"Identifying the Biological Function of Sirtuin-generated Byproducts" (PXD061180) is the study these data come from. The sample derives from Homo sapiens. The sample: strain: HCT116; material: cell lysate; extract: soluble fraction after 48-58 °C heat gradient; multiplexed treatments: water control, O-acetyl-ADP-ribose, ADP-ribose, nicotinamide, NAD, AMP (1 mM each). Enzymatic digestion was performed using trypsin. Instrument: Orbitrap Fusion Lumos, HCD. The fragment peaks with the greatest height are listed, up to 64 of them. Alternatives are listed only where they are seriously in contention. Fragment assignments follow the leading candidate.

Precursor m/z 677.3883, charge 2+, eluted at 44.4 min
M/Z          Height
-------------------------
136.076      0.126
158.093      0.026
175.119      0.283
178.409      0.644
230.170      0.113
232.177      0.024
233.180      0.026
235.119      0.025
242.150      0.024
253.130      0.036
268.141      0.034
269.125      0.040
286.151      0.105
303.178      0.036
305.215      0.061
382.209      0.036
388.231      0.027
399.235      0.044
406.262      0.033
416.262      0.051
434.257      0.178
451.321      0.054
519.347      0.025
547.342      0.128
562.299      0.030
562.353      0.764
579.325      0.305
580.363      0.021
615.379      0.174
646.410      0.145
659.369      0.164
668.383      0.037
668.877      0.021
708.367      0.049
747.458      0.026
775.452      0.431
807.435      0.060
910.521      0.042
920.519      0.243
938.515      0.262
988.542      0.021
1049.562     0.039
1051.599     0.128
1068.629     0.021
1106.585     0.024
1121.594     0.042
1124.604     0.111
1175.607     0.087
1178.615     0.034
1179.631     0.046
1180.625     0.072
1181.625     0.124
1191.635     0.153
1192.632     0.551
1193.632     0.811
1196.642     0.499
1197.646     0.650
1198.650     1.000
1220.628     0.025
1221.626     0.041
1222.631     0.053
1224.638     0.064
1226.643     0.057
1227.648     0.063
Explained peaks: y1 = 175.119; y2 = 303.178; y3 = 416.262; y4 = 579.325; y5 = 708.367; y6 = 807.435; y7 = 920.519; b1 = 434.257; b2 = 547.342; b3 = 646.410; b4 = 775.452; b5 = 938.515; b6 = 1051.599; y1-NH3 = 158.093; y2-NH3 = 286.151; y3-NH3 = 399.235; y4-NH3 = 562.299; a1 = 406.262; a2 = 519.347; a4 = 747.458; a5 = 910.521; parent-H2O++ = 668.383; parent-NH3++ = 668.877; Imm-Y = 136.076; intact tag = 305.215
Peptide: [+304.2071]-ELVEYLQR
Probability correct: 99%
Could also be: -
PTMs: a TMTpro tag on the N-terminus | Chemical formula: C55[13C]7H101N13[15N]2O18 | Theoretical neutral mass: 1352.7625 Da | Precursor error: -0.3 ppm | Matched intensity: 30% | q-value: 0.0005 | From protein: FAST kinase domain-containing protein 3, mitochondrial (FASTKD3, Q14CZ7) | Organism: Homo sapiens | Neutral mass: 1352.762 Da